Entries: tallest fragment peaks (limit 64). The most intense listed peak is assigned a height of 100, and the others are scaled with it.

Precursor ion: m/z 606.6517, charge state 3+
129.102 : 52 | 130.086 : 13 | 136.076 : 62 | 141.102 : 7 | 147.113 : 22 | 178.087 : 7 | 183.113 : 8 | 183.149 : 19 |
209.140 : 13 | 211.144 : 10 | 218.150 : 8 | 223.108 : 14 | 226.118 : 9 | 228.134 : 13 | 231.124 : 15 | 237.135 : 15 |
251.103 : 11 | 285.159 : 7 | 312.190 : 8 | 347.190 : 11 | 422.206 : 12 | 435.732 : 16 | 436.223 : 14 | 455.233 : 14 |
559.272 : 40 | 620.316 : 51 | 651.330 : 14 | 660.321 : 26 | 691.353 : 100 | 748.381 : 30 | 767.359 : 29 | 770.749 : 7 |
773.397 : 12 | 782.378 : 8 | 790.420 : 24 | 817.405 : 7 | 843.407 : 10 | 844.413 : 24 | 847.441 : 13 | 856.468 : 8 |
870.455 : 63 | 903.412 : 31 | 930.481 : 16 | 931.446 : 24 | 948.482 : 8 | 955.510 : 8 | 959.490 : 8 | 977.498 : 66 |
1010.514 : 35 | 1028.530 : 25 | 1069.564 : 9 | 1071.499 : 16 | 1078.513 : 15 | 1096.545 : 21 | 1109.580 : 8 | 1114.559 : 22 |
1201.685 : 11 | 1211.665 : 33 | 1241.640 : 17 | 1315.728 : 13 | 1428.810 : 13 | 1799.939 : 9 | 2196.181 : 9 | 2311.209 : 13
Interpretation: HVSPAGAAVGTPLTPDEAK [almost certain, 99%]
Molecular formula: C79H128N22O27; Mass error: +0.7 ppm; Bonds covered: 12 of 18; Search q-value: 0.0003; Taxon: Nematostella vectensis; Measured neutral mass: 1816.933 Da
Peak labels: 129.102 is y(1)-H2O; 130.086 is y(1)-NH3; 147.113 is y(1); 183.149 is PL-CO internal; 209.140 is a(2); 211.144 is PL internal; 218.150 is y(2); 226.118 is PAG internal; 228.134 is AVG internal; 237.135 is b(2); 312.190 is TPL internal; 347.190 is y(3); 435.732 is y(8) 2+; 559.272 is y(5); 620.316 is b(7); 660.321 is y(6); 691.353 is b(8); 773.397 is y(7); 790.420 is b(9); 847.441 is b(10); 870.455 is y(8); 930.481 is b(11)-H2O; 948.482 is b(11); 1010.514 is y(10)-H2O; 1028.530 is y(10); 1109.580 is y(11)-H2O

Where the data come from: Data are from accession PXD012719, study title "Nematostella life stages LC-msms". The sample was prepared from Nematostella vectensis. Proteins were proteolysed with trypsin. Data were collected on Q Exactive. These are deconvoluted peaks, so an ion of higher charge, the precursor included, can appear at its 1+ m/z.